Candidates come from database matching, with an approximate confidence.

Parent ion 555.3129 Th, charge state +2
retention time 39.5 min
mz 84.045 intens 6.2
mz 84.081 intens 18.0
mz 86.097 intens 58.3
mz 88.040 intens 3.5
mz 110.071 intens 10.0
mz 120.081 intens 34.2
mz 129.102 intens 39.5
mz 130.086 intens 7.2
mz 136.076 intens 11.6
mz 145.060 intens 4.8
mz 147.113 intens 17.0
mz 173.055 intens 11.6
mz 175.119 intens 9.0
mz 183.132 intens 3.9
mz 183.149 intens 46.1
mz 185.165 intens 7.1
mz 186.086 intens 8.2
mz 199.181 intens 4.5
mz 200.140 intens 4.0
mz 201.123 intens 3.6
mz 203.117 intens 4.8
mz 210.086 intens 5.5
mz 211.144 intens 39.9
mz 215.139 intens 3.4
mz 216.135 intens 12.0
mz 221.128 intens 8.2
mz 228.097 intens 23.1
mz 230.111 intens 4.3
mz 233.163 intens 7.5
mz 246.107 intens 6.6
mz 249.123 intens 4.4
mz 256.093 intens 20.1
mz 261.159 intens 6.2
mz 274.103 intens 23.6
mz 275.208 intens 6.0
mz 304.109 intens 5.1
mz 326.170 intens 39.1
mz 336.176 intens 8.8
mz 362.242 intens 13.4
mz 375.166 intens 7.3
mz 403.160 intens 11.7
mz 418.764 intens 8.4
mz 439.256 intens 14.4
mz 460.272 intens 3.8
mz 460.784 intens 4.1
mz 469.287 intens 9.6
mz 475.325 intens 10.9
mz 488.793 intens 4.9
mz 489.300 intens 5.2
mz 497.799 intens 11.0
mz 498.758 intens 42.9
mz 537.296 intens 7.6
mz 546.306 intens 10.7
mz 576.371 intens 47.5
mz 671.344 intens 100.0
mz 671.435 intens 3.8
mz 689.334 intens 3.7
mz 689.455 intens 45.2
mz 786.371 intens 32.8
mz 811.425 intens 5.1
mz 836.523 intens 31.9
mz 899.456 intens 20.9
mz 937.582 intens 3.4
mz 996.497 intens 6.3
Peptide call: DGTFLTLSKK (prob. 99%)
Modifications: none; Molecular formula: C50H84N12O16; Matched intensity: 50%; Bonds covered: 9 of 9; From protein: Small ribosomal subunit protein uS2 (rpsB, A0A1H4MRI2); Residues: 123-132; Precursor neutral mass: 1108.611 Da; Order taken from the database: none
Ions assigned:
m/z 147.113: y1+
m/z 275.208: y2+
m/z 362.242: y3+
m/z 475.325: y4+
m/z 576.371: y5+
m/z 689.455: y6+
m/z 836.523: y7+
m/z 418.764: y7++
m/z 469.287: y8++
m/z 497.799: y9++
m/z 173.055: b2+
m/z 274.103: b3+
m/z 129.102: y1-H2O+
m/z 130.086: y1-NH3+
m/z 488.793: y9-H2O++
m/z 256.093: b3-H2O+
m/z 403.160: b4-H2O+
m/z 88.040: a1+
m/z 145.060: a2+
m/z 246.107: a3+
m/z 546.306: prec-H2O++
m/z 201.123: int(LS)
m/z 215.139: int(LT)
m/z 216.135: int(SK)
m/z 221.128: int(TF-CO)
m/z 233.163: int(FL-CO)
m/z 249.123: int(TF)
m/z 261.159: int(FL)
m/z 84.081: immonium K-NH3
m/z 86.097: immonium L/I
m/z 120.081: immonium F

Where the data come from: Species of origin: Maribacter sp. MAR_2009_72. The study asks how particle-associated Maribacter strains degrade laminarin without a canonical polysaccharide utilization locus. Maribacter sp. MAR_2009_72 was grown on limiting casamino acids alone or with added laminarin, glucose or galactose, in triplicate cultures, and whole-cell proteomes were compared. Cleaved with trypsin. Tandem mass spectra were obtained on Q Exactive HF by means of HCD fragmentation.